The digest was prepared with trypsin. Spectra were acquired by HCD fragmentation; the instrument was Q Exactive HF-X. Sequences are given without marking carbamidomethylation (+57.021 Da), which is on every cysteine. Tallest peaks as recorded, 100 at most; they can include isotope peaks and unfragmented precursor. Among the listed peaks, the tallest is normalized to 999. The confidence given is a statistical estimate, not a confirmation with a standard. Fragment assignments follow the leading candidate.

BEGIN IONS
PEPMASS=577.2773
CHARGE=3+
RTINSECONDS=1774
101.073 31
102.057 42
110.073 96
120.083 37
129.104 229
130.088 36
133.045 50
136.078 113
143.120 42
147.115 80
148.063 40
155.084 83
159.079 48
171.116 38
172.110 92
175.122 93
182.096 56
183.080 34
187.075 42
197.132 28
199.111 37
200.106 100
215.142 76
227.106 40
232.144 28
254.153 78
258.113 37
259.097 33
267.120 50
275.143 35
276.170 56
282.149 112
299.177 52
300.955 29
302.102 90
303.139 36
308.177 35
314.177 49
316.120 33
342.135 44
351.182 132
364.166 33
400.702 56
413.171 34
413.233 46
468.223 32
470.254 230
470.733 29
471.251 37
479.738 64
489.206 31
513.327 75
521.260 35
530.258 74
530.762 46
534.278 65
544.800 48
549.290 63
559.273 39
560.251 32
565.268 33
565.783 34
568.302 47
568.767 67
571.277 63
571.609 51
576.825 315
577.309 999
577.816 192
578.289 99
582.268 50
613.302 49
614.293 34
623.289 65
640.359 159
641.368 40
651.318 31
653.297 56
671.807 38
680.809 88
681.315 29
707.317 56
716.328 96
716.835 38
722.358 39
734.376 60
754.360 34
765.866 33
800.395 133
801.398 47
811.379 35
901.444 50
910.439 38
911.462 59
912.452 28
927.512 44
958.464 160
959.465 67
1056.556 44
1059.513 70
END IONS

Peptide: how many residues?
17 residues.

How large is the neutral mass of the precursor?
1728.810 Da; that is (m/z − 1.00728) times 3.

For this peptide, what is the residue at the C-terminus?
The residue is arginine (R).

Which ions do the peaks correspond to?
175.122 = y1; 276.170 = y2; 413.233 = y3; 470.254 = y4; 640.359 = y6; 800.395 = y7; 400.702 = y7^2; 901.444 = y8; 958.464 = y9; 479.738 = y9^2; 1059.513 = y10; 530.258 = y10^2; 565.783 = y11^2; 623.289 = y12^2; 680.809 = y13^2; 716.328 = y14^2; 765.866 = y15^2; 200.106 = b2; 299.177 = b3; 470.733 = y9-H2O^2; 521.260 = y10-H2O^2; 614.293 = y12-H2O^2; 671.807 = y13-H2O^2; 707.317 = y14-H2O^2; 182.096 = b2-H2O; 183.080 = b2-NH3; 282.149 = b3-NH3; 468.223 = b5-NH3; 582.268 = b6-H2O; 653.297 = b7-H2O; 754.360 = b8-H2O; 811.379 = b9-H2O; 101.073 = a1; 172.110 = a2; 571.277 = prec-H2O^3; 143.120 = int. AV-CO; 159.079 = int. TG; 171.116 = int. AV; 187.075 = int. AN[+0.9840]; 302.102 = int. AN[+0.9840]D; 308.177 = int. IGH; 110.073 = imm(H); 133.045 = imm(C(cam)); 530.762 = y10^2 13C; 571.609 = prec-H2O^3 13C; 641.368 = y6 13C; 681.315 = y13^2 13C; 716.835 = y14^2 13C; 801.398 = y7 13C; 959.465 = y9 13C

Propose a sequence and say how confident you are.
QAVAN[+0.9840]DATGTCGIGHTR
Est. probability: 0.99

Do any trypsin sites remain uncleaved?
The peptide contains none.

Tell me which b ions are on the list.
b2 and b3.

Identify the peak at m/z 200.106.
The peak at m/z 200.106 is assigned to b2, which represents the first 2 residues (QA), charge 1+.

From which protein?
Glutamine--fructose-6-phosphate aminotransferase [isomerizing] (glmS, A0A2X0QFP9, Brochothrix thermosphacta), residues 57 to 73.